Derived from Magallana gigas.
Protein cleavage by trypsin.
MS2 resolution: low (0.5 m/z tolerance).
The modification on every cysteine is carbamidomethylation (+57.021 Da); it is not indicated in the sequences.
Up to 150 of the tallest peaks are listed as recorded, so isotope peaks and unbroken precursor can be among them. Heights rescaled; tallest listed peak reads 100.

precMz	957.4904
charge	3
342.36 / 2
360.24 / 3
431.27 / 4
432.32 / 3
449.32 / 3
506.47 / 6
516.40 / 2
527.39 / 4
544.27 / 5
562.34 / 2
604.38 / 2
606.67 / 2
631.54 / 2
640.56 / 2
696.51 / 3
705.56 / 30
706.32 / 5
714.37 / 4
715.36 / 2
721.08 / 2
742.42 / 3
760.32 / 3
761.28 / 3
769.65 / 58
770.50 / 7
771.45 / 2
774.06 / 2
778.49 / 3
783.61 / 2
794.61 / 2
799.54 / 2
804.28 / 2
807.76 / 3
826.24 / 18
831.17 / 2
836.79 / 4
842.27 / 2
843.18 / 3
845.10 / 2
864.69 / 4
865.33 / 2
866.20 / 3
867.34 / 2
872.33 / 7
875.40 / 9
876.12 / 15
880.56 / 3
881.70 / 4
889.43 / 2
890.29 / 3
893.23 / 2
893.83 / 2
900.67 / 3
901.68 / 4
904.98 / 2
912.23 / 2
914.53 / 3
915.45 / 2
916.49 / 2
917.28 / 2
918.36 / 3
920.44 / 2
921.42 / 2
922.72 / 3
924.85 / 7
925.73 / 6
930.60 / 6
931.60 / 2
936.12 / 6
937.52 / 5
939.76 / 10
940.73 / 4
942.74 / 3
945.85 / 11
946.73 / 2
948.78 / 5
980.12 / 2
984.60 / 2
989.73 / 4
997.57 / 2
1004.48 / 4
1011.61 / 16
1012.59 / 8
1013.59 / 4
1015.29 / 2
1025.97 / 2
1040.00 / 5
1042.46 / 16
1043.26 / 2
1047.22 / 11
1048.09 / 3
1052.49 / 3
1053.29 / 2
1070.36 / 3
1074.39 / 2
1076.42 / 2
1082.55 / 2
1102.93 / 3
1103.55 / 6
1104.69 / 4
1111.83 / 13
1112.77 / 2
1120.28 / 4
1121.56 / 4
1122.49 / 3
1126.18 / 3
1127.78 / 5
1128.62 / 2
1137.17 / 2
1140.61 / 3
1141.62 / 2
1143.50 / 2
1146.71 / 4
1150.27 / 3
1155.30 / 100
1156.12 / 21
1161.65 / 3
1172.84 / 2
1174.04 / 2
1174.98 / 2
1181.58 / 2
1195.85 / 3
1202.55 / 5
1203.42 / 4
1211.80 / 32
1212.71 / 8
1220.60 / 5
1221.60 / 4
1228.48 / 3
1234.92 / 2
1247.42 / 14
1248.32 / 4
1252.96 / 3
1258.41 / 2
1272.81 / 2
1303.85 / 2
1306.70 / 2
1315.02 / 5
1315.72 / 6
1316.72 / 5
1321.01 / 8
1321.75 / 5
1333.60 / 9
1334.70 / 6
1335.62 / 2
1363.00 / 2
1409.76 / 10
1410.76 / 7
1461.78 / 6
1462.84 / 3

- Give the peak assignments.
  y21++	1155.30
y14++	769.65
y11 or y22++	1211.80
y13++	705.56
y15++	826.24
y9	1011.61
y23++	1247.42
y20++	1111.83
y19++	1047.22
y13	1409.76
b8-H2O or y16++	875.40
b12	1333.60
y9 13C	1012.59
y13 13C	1410.76
b12 13C	1334.70
b13	1461.78
b11	1220.60
b10	1121.56
b11 13C	1221.60
y6	714.37
y10	1140.61
b13 13C	1462.84
b7	778.49
y8	914.53
b10 13C	1122.49
b4	449.32
b5	562.34
y10 13C	1141.62
y6 13C	715.36
y8 13C	915.45

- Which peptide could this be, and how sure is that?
  ETFAISEDEVVIKPTAEPEAEIDIPK
Confidence in the match: very strong

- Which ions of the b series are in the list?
  b4, b5, b7, b10, b11, b12 and b13.

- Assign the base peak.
  m/z 1155.30, ion y21++, the last 21 residues (SEDEVVIKPTAEPEAEIDIPK), charge 2+.

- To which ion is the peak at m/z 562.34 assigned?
  Peak at m/z 562.34, assigned b5: the first 5 residues (ETFAI), charge 1+.

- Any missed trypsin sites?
  No, none.